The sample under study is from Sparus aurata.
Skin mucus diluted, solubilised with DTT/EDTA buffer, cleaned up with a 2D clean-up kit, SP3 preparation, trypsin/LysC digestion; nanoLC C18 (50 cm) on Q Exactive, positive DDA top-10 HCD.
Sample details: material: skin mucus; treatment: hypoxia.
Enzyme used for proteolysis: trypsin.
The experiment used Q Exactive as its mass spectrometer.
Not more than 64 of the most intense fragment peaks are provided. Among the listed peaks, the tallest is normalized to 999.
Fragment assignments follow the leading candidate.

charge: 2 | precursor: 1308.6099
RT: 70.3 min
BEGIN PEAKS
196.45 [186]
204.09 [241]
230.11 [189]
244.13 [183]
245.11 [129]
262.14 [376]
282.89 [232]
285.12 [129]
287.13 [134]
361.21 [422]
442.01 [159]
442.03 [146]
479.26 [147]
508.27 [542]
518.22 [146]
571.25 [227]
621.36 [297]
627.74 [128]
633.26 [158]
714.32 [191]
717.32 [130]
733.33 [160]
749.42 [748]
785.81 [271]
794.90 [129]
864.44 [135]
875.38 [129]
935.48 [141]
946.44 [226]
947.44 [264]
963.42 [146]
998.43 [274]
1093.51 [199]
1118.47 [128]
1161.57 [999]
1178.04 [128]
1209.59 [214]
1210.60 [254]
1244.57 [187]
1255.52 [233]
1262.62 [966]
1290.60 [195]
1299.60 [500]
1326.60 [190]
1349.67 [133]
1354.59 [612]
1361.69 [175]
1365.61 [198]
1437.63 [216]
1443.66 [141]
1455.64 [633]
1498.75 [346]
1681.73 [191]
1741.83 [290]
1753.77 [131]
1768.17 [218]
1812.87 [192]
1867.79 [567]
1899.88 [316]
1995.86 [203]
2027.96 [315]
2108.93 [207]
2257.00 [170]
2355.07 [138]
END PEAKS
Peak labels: internal-ASA = 230.11; y(2)-18 = 244.13; y(2)-17 = 245.11; y(2) = 262.14; b(4)-18 = 285.12; internal-QSA = 287.13; y(3) = 361.21; y(4) = 508.27; b(6) = 518.22; b(7)-18 = 571.25; y(5) = 621.36; b(9) = 717.32; y(7) = 749.42; y(8) = 864.44; b(11) = 875.38; y(9) = 935.48; b(23)^2 = 998.43; y(23)^2 = 1093.51; b(14) = 1118.47; y(11) = 1161.57; b(26)^2 = 1178.04; y(26)^2 = 1244.57; b(15) = 1255.52; y(12) = 1262.62; precursor-18^2 = 1299.60; a(16) = 1326.60; b(16) = 1354.59; y(13) = 1361.69; b(17)-18 = 1437.63; b(17) = 1455.64; y(14) = 1498.75; b(19) = 1681.73; y(17) = 1741.83; y(18) = 1812.87; b(21) = 1867.79; y(19) = 1899.88; b(23) = 1995.86; y(21) = 2027.96; b(24) = 2108.93; b(26) = 2355.07
Leading candidate: AGSSQSAGASAGADHVTPEADGALFVDK (99%)
Modifications: none
Mass error: -1.8 ppm
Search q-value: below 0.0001
Species: Sparus aurata
Measured neutral mass: 2615.205 Da
Order not shown by the fragments: A1-G2, S3-Q5, G8-A9, G12-D14, P18-E19, G22-A23, D27-K28